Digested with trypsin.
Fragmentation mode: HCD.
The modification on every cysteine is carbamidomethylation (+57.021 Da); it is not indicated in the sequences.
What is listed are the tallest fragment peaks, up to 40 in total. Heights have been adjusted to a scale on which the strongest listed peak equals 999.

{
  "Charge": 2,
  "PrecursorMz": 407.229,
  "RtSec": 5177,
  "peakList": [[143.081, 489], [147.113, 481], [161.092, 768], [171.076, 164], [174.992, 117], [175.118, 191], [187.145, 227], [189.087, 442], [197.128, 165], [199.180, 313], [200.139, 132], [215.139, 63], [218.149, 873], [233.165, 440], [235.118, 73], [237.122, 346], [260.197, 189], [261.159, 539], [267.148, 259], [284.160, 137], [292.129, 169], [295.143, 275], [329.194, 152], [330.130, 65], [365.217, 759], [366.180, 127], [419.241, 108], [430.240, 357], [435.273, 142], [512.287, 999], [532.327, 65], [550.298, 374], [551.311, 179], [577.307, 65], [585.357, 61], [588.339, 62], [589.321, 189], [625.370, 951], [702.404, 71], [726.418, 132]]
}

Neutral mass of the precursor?
812.443 Da, calculated as (m/z − 1.00728) × 2.

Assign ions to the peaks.
512.287 y4, 625.370 y5, 218.149 y2, 161.092 a2, 365.217 y3, 261.159 int(LF), 147.113 y1, 189.087 b2, 233.165 int(LF-CO), 295.143 int(FF), 267.148 int(FF-CO), 187.145 int(TL-CO), 197.128 int(TL-H2O), 171.076 b2-H2O, 284.160 b3-H2O, 726.418 y6, 200.139 y2-H2O, 366.180 int(FFA), 215.139 int(TL)

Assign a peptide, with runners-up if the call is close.
#1 STLFFAK 0.99

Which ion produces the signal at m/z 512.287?
Peak m/z 512.287 -> y4: the last 4 residues (FFAK), charge 1+.

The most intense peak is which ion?
The signal at m/z 512.287 is annotated y4: the last 4 residues (FFAK), charge 1+.

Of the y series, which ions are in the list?
y1, y2, y3, y4, y5 and y6.

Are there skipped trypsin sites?
There are none.